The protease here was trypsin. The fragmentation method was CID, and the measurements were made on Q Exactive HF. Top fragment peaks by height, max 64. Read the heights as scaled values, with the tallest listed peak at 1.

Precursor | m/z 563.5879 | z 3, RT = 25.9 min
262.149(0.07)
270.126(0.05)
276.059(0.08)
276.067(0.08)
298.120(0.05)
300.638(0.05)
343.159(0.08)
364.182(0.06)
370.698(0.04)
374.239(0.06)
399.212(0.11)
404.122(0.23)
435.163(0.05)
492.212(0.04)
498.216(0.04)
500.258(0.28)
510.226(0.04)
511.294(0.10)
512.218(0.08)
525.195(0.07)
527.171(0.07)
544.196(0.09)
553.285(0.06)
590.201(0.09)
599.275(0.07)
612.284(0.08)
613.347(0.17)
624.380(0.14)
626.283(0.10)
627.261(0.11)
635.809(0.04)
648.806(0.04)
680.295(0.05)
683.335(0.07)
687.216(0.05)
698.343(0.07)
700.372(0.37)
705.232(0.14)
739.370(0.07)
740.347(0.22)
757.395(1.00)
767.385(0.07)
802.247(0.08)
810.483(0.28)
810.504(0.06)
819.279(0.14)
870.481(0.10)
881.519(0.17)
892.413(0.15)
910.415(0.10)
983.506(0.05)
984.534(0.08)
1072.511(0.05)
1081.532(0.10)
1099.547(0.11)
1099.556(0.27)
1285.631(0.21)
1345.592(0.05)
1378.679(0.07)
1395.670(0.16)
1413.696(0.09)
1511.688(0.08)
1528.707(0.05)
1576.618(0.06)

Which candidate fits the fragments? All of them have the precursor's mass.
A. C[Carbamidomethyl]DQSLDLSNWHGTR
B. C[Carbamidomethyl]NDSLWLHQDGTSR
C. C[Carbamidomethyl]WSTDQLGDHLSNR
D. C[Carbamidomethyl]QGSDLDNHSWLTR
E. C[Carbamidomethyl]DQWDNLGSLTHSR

Pick E, C[Carbamidomethyl]DQWDNLGSLTHSR. b and y ions matched to peaks: 5 for A, 3 for B, 1 for C, 1 for D and 17 for E.

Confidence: confident, 99%
Peak annotations: 262.149 (y2) | 276.067 (b2) | 399.212 (y3) | 404.122 (b3) | 500.258 (y4) | 590.201 (b4) | 613.347 (y5) | 683.335 (y6-NH3) | 687.216 (b5-H2O) | 698.343 (y12-H2O++) | 700.372 (y6) | 705.232 (b5) | 739.370 (y7-H2O) | 757.395 (y7) | 802.247 (b6-NH3) | 819.279 (b6) | 870.481 (y8) | 984.534 (y9) | 1081.532 (y10-H2O) | 1099.547 (y10) | 1285.631 (y11) | 1395.670 (y12-H2O) | 1413.696 (y12) | 1511.688 (y13-NH3) | 1528.707 (y13)